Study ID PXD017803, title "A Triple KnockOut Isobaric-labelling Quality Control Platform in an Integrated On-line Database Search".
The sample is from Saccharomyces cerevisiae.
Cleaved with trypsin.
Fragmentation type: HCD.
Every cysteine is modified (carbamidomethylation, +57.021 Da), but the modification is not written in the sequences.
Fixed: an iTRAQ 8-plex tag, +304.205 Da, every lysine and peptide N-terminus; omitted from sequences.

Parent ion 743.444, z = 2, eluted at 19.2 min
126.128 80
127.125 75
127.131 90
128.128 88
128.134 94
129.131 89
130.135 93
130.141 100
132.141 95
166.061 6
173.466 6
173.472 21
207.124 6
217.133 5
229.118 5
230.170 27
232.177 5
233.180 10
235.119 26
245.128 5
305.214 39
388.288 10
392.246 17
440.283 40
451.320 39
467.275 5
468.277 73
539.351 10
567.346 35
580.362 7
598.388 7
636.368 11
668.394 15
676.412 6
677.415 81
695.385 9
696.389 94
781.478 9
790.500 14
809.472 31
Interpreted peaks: 451.320 y1 +K | 580.362 y2 +E | 677.415 y3 +P | 790.500 y4 +L | 468.277 b1 +Y | 567.346 b2 +V | 696.389 b3 +E | 809.472 b4 +L | 440.283 a1 | 539.351 a2 | 668.394 a3 | 781.478 a4 | 305.214 intact tag
Suggested sequence: YVELPEK
ID confidence: high, 99%
Modifications: only the fixed ones; Chemical formula: C55[13C]14H112N14[15N]2O19; Intensity explained: 33%; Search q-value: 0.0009; From protein: Pyrroline-5-carboxylate reductase (PRO3, P32263); Position in protein: 172-178; Order not shown by the fragments: none